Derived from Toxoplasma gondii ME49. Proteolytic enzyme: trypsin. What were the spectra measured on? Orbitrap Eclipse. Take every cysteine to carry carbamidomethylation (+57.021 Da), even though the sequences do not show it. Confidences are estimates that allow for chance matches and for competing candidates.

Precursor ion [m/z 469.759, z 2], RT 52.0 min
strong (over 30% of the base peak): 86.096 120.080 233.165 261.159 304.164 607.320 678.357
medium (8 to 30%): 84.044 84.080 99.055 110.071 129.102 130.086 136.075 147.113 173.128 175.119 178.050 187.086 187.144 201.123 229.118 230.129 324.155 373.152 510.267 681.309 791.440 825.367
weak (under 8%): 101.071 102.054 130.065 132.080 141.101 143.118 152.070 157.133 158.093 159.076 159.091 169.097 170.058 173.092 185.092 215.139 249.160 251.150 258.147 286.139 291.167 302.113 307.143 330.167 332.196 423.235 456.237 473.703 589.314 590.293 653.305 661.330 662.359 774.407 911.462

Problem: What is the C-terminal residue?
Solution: Arginine, R.

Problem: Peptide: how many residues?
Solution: Length: 8 residues.

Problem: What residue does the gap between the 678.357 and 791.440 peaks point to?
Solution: Gap: 113.083 | Match: leucine or isoleucine (L/I) | Residue mass: 113.084

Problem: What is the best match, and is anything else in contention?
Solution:
1. FLAPSTFR [0.99]

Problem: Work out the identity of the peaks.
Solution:
86.10,imm L/I
120.08,imm F
141.10,internal-AP-CO
158.09,y1-NH3
169.10,internal-AP
175.12,y1
185.09,internal-PS
233.17,a2
261.16,b2
286.14,internal-PST
304.16,y5++
332.20,b3
423.24,y3
510.27,y4
589.31,y5-H2O
590.29,y5-NH3
607.32,y5
661.33,y6-NH3
678.36,y6
774.41,y7-NH3
791.44,y7

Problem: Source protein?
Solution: E3 ubiquitin-protein ligase listerin (TGME49_264860, S8EWF0), residues 511 to 518.

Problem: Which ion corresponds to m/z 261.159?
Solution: The peak at m/z 261.159 is assigned to b2, which represents the first 2 residues (FL), charge 1+.

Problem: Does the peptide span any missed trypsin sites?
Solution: It has none.